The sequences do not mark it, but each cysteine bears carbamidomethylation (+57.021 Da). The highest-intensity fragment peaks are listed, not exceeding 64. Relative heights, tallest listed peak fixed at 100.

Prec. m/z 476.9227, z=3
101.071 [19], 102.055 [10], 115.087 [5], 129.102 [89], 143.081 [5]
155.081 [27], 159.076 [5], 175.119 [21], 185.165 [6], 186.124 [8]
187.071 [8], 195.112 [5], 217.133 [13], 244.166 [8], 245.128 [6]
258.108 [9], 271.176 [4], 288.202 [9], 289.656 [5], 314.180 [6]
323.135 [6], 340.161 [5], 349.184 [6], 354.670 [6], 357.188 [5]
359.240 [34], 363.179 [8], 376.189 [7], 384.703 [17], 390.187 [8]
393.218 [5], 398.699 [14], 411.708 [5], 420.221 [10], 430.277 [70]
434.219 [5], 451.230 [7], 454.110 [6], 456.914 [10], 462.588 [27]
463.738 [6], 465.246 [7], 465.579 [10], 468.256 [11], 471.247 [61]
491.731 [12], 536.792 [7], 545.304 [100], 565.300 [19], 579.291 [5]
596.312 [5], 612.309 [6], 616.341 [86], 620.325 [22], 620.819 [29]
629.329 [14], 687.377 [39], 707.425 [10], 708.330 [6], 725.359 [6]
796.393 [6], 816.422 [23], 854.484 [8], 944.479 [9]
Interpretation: [+43.0058]-KQGKQEAADAALR (likely, 80%) / K[+43.0058]QGKQEAADAALR (unlikely, 10%)
These differ only in where the modification sits.
Protein match: Double-stranded RNA-specific adenosine deaminase (ADAR, P55265) | Position in protein: 778-790
Annotation (first sequence): 545.304 -> y5, 616.341 -> y6, 430.277 -> y4, 471.247 -> p-17^3+, 687.377 -> y7, 359.240 -> y3, 620.819 -> y12-17^2+, 816.422 -> y8, 620.325 -> y12-18^2+, 175.119 -> y1, 101.071 -> immonium Q, 565.300 -> y11^2+, 629.329 -> y12^2+, 398.699 -> b7-17^2+, 491.731 -> b9-17^2+, 468.256 -> b4-17, 102.055 -> immonium E, 288.202 -> y2, 258.108 -> int(QE), 944.479 -> y9, 363.179 -> b6-17^2+, 187.071 -> int(AD), 186.124 -> int(GK), 536.792 -> y10^2+, 796.393 -> b7-17, 314.180 -> int(QGK), 725.359 -> b6-17, 463.738 -> y9-18^2+, 143.081 -> int(AA), 159.076 -> int(AD-28), 115.087 -> int(AA-28), 340.161 -> b3-17, 596.312 -> b5-17, 357.188 -> b3, 434.219 -> b8-17^2+, 271.176 -> y2-17

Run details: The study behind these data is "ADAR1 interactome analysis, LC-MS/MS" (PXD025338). In terms of species, the sample is from Homo sapiens. Experimental condition: strain: HEK-293T; material: cells. Digestion was done with trypsin. Fragment spectra were generated by HCD and measured on Q Exactive.